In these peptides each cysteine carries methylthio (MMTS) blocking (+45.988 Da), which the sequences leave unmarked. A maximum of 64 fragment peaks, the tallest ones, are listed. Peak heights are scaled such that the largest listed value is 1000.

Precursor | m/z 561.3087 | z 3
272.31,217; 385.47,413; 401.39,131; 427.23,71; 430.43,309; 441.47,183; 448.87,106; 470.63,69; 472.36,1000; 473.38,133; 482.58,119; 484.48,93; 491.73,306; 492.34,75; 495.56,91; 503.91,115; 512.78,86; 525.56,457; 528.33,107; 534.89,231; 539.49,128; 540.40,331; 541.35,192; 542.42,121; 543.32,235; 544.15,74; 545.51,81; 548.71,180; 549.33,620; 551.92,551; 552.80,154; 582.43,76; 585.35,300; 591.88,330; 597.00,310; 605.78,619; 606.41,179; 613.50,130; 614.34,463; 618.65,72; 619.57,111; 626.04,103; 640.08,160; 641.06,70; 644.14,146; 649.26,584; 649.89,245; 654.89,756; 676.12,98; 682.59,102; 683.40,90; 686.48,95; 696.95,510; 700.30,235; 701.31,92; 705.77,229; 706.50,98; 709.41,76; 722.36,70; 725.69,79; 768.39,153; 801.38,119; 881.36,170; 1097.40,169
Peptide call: KGAEDIPGLTDISIPR
Probability: 99%
Precursor mass error: -0.2 ppm
Intensity explained: 54%
Bond coverage: 8 of 15
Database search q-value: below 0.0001
Protein match: 40S ribosomal protein S6 (BEMITA_LOCUS8222, A0A9P0ADH4)
Residues: 116-131
Neutral mass: 1680.904 Da
Order not fixed by the main ion series: K1-I6, P7-G8, P15-R16
Peak assignments: y2 +PR 272.31, y3 +I 385.47, y4 +S 472.36, y5 +I 585.35, y6 +D 700.30, y7 +T 801.38, y7(2+) 401.39, y10(2+) +PGL 534.89, b6 614.34, b8 +PG 768.39, b9 +L 881.36, b9(2+) 441.47, b10(2+) +T 491.73, b11 +D 1097.40, b11(2+) 549.33, b12(2+) +I 605.78, b14(2+) +SI 705.77, y11-H2O(2+) 582.43, b11-H2O(2+) 540.40, b12-H2O(2+) 597.00, b14-H2O(2+) 696.95, y12(2+) or b13(2+) 649.26, y4 isotope 473.38, y6 isotope 701.31

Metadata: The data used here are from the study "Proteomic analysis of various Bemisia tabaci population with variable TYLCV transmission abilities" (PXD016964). The biological source of the sample is Bemisia tabaci. The digest was prepared with trypsin. MS used: LTQ Orbitrap Velos. Fragment masses are of low resolution, good to about 0.5 m/z.